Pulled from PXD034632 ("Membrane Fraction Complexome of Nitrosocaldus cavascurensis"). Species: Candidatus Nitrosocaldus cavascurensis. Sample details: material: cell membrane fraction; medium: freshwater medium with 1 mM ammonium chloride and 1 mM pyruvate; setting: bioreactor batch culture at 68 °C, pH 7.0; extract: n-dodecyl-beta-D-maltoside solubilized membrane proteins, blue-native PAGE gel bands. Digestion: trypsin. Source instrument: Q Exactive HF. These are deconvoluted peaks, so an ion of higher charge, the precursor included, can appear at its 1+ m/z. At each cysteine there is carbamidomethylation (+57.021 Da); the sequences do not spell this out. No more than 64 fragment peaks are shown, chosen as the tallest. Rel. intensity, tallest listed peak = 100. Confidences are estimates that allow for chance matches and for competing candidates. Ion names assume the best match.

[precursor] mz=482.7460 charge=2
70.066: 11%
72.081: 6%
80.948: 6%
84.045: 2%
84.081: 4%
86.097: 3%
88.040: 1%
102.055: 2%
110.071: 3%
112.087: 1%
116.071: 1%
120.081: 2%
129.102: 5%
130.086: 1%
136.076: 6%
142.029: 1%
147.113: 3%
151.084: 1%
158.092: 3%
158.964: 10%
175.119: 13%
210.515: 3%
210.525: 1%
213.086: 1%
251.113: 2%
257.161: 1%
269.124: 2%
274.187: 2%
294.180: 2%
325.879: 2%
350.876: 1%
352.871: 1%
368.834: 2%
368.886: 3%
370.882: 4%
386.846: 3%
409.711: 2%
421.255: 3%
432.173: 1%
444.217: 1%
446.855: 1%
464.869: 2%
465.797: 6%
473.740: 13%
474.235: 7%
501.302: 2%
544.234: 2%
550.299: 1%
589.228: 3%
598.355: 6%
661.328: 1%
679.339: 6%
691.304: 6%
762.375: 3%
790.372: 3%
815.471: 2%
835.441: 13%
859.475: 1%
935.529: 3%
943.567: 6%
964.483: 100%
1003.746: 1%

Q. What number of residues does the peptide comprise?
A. A total of 7 residues.

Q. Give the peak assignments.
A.
mz,ion
175.119,y1
274.187,y2
421.255,y3
550.299,y4
679.339,y5
835.441,y6
544.234,b4
691.304,b5
790.372,b6
158.092,y1-NH3
257.161,y2-NH3
661.328,y5-H2O
409.711,y6-NH3++
269.124,b2-NH3
102.055,a1
762.375,a6
473.740,precursor-H2O++
474.235,precursor-NH3++
964.483,precursor
72.081,imm V
84.045,imm E-H2O
112.087,imm R-NH3
120.081,imm F

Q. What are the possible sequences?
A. EREEFVR
P(correct): 99%
Next best: -

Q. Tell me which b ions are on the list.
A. b4, b5 and b6.

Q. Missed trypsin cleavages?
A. 1, after R2.

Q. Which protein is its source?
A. A-type ATP synthase subunit D (atpD, A0A2K5ANP9), residues 194 to 200.

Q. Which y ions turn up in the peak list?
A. y1, y2, y3, y4, y5 and y6.